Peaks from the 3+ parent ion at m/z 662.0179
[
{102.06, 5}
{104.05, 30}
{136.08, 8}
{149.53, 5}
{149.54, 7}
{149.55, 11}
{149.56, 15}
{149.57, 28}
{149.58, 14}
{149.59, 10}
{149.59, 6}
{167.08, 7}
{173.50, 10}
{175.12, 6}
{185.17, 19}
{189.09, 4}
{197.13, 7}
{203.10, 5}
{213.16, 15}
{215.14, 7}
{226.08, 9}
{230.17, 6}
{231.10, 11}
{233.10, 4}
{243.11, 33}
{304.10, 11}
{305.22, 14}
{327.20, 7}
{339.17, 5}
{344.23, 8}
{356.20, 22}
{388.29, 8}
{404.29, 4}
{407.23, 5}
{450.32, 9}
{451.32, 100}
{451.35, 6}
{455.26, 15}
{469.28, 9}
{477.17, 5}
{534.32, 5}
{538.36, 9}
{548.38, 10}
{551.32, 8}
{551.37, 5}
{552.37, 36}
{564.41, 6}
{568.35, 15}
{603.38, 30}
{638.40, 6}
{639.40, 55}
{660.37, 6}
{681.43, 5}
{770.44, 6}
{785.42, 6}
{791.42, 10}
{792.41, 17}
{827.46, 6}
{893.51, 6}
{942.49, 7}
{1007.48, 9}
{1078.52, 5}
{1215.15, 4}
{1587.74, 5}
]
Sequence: VINQILTEMDGMSTK[+304.2071]
Match probability: 99%
Formula: C78[13C]7H147N19[15N]2O28S2
Precursor error: -1.1 ppm
Intensity explained: 59%
Bonds covered: 11 of 14
Source protein: Transitional endoplasmic reticulum ATPase (Vcp, Q01853)
Order not fixed by the main ion series: V1-I2, T7-M9
Peak labels: y1 451.32, y2 552.37, y3 639.40, y4 770.44, y5 827.46, y6 942.49, b2 213.16, b3 327.20, b4 455.26, b5 568.35, b6 681.43, b5-17 551.32, b8-18 893.51, a2 185.17, ST internal 189.09, LT-18 internal 197.13, TE-28 internal 203.10, LT internal 215.14, TE internal 231.10, NQ internal 243.11, MDG internal 304.10, INQ internal 356.20, INQI internal 469.28, TEMD internal 477.17, imm(E) 102.06, imm(M) 104.05, tag ion 305.22

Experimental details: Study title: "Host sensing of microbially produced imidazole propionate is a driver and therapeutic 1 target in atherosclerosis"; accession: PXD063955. The sample was taken from Mus musculus. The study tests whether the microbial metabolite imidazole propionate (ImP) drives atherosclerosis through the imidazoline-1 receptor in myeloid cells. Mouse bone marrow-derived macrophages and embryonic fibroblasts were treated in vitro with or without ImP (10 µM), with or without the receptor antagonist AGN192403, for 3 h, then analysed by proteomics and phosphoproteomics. The peptides result from digestion with trypsin. The instrument was Orbitrap Fusion, and the fragmentation method was HCD.